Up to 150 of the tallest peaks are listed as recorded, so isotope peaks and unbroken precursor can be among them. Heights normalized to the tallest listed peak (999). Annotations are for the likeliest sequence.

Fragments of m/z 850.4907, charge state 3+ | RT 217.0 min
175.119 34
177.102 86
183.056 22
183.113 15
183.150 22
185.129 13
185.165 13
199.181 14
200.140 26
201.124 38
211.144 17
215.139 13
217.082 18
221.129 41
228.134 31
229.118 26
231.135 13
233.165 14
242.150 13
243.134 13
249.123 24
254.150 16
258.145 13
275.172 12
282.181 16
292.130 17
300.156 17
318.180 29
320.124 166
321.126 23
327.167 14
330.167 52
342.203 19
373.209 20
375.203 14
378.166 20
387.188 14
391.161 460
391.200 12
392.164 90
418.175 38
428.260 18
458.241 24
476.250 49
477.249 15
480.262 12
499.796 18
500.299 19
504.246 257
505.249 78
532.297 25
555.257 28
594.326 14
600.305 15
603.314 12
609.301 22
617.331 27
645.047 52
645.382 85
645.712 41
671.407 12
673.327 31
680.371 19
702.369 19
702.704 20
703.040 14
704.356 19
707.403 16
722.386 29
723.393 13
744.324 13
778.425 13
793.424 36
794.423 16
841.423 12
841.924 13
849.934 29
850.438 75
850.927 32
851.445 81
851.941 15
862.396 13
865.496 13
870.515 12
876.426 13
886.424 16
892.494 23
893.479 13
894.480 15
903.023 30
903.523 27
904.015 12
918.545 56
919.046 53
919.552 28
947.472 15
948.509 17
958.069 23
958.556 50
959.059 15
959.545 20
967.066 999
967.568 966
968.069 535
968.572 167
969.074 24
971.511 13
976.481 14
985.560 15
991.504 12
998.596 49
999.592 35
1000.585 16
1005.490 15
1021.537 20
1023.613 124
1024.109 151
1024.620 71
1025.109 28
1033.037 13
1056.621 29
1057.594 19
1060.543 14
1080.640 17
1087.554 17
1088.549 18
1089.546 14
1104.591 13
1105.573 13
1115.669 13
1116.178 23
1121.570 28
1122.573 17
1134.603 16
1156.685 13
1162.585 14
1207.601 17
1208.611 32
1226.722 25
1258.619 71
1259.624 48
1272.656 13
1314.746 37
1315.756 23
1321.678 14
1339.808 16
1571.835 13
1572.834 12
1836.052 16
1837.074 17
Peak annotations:
275.172 y3
671.407 y7
1056.621 y11
1226.722 y13
1339.808 y14
918.545 y20++
967.066 y21++
1023.613 y22++
1115.669 y24++
320.124 b2
391.161 b3
504.246 b4
617.331 b5
258.145 y3-NH3
958.069 y21-H2O++
958.556 y21-NH3++
793.424 b7-H2O
177.102 a1
292.130 a2
476.250 a4
183.113 internal TV-H2O
183.150 internal LP-CO
185.129 internal AI
201.124 internal TV
211.144 internal LP
228.134 internal VAG
242.150 internal GAI
300.156 internal DAI
321.126 b2 iso1
392.164 b3 iso1
477.249 a4 iso1
505.249 b4 iso1
794.423 b7-H2O iso1
919.046 y20++ iso1
919.552 y20++ iso2
959.059 y21-NH3++ iso1
967.568 y21++ iso1
968.069 y21++ iso2
968.572 y21++ iso3
1024.109 y22++ iso1
1116.178 y24++ iso1
Best match: (+57.02)-FDAILPPGTGAILAVAASRPTVVAGK (confidence 0.35)

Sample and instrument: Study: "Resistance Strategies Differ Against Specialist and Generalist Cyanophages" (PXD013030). Sample details: organism: Synechococcus; treatment: cyanophage infection. Protein cleavage by trypsin. MS2 spectra: HCD, acquired on Q Exactive.